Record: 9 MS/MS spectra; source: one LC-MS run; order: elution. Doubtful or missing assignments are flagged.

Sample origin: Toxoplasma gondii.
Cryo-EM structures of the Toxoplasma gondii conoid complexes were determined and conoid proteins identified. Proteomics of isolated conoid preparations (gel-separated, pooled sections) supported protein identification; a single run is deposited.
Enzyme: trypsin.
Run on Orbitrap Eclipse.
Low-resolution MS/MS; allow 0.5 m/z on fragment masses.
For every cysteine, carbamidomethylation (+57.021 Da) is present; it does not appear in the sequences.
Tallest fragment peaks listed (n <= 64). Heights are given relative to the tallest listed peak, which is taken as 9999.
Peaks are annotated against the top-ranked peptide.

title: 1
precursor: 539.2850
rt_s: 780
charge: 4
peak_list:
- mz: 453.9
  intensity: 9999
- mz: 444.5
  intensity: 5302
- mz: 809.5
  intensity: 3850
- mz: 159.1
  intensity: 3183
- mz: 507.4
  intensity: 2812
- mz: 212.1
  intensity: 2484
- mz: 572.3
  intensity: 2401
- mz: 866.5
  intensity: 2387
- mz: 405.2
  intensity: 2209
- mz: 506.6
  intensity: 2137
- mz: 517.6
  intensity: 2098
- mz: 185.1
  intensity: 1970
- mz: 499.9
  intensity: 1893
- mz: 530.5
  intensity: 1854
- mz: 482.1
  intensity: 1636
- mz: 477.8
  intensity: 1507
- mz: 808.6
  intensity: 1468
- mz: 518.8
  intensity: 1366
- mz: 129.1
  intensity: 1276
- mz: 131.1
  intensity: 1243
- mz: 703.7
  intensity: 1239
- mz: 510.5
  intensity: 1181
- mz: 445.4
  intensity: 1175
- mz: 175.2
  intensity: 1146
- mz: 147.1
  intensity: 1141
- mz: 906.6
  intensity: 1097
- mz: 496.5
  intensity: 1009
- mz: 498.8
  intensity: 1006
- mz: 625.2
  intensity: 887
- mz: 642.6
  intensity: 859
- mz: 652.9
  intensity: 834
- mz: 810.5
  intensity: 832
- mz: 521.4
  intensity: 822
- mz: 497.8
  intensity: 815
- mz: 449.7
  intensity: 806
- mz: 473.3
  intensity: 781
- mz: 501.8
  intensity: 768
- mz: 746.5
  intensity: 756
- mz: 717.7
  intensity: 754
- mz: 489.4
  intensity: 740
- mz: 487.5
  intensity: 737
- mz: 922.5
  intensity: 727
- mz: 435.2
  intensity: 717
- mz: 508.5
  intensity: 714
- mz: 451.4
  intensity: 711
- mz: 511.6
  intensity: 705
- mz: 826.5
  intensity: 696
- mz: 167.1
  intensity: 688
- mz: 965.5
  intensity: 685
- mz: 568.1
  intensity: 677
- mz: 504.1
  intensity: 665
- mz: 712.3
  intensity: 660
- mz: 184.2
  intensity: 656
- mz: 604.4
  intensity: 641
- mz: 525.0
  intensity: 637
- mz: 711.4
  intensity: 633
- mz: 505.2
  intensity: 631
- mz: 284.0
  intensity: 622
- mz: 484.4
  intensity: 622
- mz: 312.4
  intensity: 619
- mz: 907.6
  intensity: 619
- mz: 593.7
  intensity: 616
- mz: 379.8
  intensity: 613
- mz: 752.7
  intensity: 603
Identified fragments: no assignments
Peptide: unidentified

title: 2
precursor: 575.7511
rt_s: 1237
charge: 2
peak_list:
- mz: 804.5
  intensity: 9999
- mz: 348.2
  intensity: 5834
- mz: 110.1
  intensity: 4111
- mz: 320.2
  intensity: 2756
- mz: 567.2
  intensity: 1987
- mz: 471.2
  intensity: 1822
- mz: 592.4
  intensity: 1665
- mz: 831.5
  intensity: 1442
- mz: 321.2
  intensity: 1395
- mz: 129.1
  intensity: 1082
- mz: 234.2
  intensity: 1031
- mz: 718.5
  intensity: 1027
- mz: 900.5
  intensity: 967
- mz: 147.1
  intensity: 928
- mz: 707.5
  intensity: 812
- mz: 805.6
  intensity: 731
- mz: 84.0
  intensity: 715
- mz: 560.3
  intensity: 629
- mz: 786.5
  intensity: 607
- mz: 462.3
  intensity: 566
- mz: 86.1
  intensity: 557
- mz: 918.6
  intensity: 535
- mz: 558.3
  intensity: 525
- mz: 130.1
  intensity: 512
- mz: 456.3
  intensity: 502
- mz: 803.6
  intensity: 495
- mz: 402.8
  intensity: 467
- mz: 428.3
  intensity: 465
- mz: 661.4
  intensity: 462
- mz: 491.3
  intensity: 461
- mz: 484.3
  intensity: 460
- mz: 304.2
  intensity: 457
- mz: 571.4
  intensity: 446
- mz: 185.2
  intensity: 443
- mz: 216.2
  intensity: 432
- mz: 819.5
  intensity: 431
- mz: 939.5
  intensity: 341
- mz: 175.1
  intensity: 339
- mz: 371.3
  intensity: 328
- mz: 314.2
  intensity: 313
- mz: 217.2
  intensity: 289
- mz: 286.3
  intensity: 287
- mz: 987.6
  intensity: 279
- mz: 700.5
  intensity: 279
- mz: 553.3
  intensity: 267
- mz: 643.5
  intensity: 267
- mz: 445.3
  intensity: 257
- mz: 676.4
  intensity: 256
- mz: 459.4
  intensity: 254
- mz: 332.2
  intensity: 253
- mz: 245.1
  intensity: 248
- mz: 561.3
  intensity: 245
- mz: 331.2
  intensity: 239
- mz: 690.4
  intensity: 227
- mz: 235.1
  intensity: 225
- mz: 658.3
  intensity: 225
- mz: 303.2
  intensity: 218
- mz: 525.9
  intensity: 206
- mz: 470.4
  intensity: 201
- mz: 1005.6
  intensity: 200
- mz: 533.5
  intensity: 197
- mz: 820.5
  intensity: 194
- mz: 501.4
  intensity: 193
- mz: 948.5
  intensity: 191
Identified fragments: no assignments
Peptide: none found

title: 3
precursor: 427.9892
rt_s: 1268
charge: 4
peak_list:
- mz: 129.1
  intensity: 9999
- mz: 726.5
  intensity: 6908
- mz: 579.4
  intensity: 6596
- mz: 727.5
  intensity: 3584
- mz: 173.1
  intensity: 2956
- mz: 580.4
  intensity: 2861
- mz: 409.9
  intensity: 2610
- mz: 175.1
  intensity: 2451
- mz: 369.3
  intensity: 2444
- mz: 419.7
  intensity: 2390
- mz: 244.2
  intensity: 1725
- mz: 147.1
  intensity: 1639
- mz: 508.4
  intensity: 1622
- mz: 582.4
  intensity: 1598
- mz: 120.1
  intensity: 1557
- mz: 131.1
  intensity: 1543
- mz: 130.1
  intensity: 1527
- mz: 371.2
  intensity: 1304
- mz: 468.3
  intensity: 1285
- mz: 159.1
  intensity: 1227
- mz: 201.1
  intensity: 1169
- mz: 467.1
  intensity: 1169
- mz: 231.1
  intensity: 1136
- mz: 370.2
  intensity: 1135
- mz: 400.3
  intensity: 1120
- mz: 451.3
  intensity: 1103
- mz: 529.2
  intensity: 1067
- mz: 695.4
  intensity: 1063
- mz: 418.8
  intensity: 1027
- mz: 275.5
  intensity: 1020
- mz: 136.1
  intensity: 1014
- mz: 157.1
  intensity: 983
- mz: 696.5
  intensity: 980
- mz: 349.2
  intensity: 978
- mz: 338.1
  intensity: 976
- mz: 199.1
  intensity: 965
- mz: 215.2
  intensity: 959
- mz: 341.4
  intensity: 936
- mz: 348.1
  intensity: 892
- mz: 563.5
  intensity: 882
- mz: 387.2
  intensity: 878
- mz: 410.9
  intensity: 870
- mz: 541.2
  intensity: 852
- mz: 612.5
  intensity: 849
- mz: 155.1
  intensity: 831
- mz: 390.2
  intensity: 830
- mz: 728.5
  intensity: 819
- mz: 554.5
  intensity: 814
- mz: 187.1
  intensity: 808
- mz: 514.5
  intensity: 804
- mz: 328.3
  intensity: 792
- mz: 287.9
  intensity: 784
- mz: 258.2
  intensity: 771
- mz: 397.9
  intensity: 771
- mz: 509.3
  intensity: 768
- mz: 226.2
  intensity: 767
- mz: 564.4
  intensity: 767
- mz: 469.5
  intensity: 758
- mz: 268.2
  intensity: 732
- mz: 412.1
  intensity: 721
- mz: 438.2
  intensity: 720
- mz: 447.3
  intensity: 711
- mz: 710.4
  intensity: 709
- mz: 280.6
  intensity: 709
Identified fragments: no assignments
Peptide: none found

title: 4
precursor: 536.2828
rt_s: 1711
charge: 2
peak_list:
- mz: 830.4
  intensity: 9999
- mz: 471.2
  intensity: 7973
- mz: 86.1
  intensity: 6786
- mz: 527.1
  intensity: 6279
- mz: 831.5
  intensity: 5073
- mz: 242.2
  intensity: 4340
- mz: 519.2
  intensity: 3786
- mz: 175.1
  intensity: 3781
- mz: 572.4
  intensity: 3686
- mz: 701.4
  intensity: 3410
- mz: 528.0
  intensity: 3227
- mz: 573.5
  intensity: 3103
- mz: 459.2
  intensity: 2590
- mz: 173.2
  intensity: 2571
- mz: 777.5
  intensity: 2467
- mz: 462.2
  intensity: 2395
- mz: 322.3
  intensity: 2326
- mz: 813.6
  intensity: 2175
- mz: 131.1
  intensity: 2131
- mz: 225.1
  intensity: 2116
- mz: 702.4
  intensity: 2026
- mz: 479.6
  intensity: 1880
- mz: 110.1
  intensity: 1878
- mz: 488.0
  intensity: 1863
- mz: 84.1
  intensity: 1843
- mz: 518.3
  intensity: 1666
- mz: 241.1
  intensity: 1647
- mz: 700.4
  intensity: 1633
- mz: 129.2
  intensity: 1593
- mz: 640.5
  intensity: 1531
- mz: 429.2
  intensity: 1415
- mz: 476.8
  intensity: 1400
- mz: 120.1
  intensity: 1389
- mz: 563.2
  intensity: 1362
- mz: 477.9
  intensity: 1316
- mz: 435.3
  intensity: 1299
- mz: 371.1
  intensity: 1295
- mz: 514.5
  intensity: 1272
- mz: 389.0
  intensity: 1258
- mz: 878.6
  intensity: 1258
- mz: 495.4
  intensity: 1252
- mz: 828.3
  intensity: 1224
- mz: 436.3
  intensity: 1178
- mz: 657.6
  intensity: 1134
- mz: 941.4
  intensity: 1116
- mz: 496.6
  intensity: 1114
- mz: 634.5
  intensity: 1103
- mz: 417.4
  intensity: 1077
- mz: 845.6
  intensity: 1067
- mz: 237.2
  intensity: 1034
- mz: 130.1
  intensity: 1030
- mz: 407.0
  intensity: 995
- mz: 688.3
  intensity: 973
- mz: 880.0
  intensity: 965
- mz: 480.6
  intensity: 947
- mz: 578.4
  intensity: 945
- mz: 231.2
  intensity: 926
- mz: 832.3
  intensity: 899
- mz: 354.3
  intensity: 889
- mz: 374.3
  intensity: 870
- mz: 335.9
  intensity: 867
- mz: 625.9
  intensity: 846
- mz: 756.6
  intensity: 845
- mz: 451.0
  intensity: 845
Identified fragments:
ion	m/z
y(1)	175.1
y(3)	459.2
y(4)	572.4
y(5)	701.4
y(6)	830.4
b(2)	242.2
b(3)	371.1
b(2)-NH3	225.1
b(3)-NH3	354.3
precursor-H2O++	527.1
H immonium	110.1
F immonium	120.1
y(5) isotope	702.4
y(6) isotope	831.5
Peptide: LQEELFHR
Reliability: strong, 95%
Other possibilities: none close

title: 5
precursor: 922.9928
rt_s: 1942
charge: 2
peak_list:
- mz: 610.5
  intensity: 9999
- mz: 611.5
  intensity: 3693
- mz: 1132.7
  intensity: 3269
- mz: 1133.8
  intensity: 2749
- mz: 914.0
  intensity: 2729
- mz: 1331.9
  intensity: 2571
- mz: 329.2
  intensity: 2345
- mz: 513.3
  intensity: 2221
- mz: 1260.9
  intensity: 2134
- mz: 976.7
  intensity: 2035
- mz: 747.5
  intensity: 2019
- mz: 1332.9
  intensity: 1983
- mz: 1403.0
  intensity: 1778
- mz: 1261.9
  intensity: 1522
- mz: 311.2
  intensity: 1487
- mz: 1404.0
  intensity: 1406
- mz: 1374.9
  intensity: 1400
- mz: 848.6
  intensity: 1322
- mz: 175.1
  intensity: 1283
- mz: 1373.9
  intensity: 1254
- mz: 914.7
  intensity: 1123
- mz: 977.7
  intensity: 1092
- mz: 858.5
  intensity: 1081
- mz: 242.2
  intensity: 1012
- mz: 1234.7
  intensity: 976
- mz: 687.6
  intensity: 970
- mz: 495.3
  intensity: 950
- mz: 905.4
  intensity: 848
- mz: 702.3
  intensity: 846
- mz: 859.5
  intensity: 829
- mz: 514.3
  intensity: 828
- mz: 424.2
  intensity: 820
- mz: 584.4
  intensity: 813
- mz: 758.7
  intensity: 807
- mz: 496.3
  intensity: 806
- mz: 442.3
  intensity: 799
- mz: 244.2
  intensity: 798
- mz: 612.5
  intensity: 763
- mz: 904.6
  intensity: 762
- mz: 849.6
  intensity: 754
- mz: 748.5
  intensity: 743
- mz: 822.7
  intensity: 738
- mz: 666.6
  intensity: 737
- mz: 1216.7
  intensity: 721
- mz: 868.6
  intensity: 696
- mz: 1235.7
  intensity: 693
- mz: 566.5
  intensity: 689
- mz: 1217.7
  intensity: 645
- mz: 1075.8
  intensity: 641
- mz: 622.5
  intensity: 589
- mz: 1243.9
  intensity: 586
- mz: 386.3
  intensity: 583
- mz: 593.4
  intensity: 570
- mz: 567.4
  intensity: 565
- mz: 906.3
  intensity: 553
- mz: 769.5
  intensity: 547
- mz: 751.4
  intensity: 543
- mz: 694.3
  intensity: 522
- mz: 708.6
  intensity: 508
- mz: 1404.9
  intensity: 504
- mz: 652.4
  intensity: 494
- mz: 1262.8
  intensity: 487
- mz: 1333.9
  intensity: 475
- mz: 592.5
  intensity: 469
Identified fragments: no assignments
Peptide: no reliable match

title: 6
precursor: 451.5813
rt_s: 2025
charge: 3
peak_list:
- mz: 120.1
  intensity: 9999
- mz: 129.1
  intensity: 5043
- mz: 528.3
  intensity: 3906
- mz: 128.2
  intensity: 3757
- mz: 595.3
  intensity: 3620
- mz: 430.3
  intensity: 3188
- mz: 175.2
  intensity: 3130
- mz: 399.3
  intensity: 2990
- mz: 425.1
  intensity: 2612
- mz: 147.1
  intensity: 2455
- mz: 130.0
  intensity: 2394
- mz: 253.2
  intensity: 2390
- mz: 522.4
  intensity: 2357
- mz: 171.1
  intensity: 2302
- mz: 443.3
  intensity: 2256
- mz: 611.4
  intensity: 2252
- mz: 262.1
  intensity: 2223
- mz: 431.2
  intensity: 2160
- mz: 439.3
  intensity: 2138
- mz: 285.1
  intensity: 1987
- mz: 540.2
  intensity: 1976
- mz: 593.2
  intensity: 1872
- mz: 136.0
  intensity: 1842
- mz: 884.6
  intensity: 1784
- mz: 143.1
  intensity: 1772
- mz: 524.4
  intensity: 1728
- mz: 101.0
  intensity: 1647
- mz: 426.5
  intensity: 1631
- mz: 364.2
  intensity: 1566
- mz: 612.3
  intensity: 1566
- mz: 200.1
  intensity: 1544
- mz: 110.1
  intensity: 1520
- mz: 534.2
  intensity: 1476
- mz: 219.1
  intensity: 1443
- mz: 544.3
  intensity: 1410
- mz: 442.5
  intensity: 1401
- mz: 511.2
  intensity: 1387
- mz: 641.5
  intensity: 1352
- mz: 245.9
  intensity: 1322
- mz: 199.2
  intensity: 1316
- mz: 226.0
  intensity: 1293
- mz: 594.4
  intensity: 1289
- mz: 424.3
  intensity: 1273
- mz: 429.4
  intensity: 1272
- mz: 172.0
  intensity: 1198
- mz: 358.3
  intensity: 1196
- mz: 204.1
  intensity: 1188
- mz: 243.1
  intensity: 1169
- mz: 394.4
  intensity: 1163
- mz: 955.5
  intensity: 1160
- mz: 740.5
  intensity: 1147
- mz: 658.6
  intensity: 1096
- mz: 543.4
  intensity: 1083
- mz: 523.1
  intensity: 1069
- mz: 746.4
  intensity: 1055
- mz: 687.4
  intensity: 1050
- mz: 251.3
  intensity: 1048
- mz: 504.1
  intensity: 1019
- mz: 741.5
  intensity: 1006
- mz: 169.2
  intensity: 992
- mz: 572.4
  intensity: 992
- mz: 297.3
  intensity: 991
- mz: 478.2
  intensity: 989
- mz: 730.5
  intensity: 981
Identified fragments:
ion	m/z
y(1)	175.2
y(3)	399.3
y(4)	528.3
y(5)	641.5
y(6)	740.5
y(8)	884.6
y(9)	955.5
a(2)	143.1
H immonium	110.1
Peptide: LGVQAGSVLESHR
Reliability: strong, 95%
Other possibilities: none close

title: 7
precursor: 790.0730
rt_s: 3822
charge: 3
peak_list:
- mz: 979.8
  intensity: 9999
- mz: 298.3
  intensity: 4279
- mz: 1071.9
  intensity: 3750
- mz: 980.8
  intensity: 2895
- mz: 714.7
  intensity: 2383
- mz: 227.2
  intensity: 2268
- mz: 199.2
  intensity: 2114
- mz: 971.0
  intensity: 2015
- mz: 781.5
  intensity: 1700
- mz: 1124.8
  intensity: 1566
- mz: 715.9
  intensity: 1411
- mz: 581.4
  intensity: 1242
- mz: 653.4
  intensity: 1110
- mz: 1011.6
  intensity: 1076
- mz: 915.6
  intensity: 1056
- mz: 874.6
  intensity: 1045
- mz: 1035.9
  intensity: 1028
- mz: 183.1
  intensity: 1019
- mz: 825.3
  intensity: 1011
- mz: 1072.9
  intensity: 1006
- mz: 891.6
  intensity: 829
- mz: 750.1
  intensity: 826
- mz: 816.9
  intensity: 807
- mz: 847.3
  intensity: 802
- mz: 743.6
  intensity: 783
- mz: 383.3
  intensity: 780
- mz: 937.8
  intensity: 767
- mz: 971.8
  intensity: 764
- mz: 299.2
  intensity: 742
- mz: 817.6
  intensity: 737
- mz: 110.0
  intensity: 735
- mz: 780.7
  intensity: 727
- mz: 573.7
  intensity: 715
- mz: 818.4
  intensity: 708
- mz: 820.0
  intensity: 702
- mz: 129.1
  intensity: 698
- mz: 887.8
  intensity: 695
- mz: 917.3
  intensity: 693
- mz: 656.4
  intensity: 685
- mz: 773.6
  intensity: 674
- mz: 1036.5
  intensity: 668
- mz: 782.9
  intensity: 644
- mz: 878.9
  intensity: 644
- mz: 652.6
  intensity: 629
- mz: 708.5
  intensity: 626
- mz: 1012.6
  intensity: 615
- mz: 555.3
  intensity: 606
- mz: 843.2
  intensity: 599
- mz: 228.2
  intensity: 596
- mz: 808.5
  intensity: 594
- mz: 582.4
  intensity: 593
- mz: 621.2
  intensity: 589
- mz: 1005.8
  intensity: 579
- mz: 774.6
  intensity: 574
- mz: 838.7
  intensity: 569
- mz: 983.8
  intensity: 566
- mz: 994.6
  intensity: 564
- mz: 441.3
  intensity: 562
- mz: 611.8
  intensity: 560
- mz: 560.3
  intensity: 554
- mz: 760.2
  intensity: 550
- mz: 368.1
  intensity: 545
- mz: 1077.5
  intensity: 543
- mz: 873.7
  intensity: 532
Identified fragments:
ion	m/z
y(4)	581.4
y(6)	825.3
y(8)	1011.6
y(13)++	816.9
y(14)++	874.6
y(16)++	979.8
y(16)+++	653.4
y(17)++	1035.9
y(18)++	1071.9
b(2)	227.2
b(3)	298.3
a(2)	199.2
y(18)+++ or b(13)-NH3++	714.7
y(4) isotope	582.4
y(8) isotope	1012.6
Peptide: IIAIPIDDNTKYSVEDYRDK
Reliability: strong, 90%
Other possibilities: none close

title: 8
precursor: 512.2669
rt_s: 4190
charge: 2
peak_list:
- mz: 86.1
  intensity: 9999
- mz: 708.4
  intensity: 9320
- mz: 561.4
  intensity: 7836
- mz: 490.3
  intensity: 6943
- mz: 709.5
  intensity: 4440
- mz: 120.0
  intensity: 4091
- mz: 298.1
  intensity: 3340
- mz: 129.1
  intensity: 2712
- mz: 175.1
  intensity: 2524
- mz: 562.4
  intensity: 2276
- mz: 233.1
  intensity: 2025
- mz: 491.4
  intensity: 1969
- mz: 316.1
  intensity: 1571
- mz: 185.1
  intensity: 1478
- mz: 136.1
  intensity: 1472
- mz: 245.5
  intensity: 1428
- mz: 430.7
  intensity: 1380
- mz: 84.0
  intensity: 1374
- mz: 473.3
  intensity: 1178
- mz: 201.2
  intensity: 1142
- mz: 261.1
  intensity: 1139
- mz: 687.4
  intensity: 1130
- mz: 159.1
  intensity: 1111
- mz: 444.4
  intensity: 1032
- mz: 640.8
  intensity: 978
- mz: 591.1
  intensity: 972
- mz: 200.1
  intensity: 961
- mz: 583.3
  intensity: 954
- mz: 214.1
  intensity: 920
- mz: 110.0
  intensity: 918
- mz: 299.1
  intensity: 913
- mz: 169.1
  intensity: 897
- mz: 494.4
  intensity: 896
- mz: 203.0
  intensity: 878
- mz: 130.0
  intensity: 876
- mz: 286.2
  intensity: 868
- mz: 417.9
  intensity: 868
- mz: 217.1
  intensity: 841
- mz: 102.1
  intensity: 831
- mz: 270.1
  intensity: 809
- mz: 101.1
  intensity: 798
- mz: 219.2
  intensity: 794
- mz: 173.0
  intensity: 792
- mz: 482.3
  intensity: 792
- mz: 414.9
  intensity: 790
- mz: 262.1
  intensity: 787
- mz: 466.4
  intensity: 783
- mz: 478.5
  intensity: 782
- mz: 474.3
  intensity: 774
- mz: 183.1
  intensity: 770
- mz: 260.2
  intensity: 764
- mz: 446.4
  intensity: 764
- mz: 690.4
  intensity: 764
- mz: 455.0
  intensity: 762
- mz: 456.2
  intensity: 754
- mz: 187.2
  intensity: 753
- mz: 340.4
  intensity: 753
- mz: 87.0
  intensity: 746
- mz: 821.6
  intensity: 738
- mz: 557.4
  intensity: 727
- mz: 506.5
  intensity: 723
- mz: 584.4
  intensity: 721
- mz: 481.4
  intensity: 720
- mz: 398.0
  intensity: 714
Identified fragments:
ion	m/z
y(4)	490.3
y(5)	561.4
y(6)	708.4
y(8)++	455.0
b(2)	203.0
b(3)	316.1
y(4)-NH3	473.3
y(6)-H2O	690.4
b(2)-H2O	185.1
b(3)-H2O	298.1
y(1) or a(2)	175.1
L/I immonium	86.1
F immonium	120.0
y(4) isotope	491.4
y(5) isotope	562.4
y(6) isotope	709.5
Peptide: DSLFAPAFR
Reliability: strong, 95%
Other possibilities: none close

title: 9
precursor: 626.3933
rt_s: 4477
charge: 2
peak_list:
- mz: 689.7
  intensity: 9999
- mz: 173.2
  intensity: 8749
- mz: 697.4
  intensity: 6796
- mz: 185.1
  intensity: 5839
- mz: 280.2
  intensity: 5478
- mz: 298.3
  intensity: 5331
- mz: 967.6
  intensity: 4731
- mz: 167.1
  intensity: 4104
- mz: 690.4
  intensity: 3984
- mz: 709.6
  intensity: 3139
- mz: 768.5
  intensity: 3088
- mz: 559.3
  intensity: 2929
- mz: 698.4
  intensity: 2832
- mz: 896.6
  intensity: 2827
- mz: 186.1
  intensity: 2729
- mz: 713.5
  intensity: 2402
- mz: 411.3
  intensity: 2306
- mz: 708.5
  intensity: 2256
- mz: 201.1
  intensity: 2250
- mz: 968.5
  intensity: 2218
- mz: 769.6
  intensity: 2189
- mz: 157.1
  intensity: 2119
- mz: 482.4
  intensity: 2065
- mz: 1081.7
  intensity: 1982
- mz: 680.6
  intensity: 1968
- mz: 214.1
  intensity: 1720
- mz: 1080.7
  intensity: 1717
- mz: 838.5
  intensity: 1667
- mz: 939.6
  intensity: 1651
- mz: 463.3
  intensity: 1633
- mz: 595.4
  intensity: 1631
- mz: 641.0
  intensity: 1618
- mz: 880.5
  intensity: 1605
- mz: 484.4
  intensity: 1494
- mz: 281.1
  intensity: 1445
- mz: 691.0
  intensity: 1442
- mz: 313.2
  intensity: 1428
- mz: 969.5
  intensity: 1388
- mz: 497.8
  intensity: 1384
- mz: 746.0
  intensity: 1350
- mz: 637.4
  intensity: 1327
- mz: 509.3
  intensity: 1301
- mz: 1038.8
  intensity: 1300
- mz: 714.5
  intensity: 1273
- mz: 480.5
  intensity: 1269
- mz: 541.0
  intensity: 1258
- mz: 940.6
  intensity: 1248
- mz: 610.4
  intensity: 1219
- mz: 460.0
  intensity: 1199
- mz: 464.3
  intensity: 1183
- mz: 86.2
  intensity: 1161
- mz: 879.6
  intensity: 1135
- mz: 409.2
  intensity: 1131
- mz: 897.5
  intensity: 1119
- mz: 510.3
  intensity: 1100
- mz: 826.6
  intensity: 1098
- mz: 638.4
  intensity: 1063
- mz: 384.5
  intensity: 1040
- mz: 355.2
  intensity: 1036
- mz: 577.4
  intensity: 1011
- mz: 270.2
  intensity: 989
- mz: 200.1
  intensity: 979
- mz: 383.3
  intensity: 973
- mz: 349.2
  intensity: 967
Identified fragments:
ion	m/z
y(7)	713.5
y(8)	826.6
y(9)	939.6
y(10)	1038.8
b(2)	214.1
b(3)	313.2
b(7)	697.4
y(1)-H2O	157.1
b(4)-NH3	409.2
L/I immonium	86.2
b(7) isotope	698.4
y(7) isotope	714.5
y(9) isotope	940.6
Peptide: NVVLLSAPALVR
Reliability: weak, 55%
Other possibilities: none close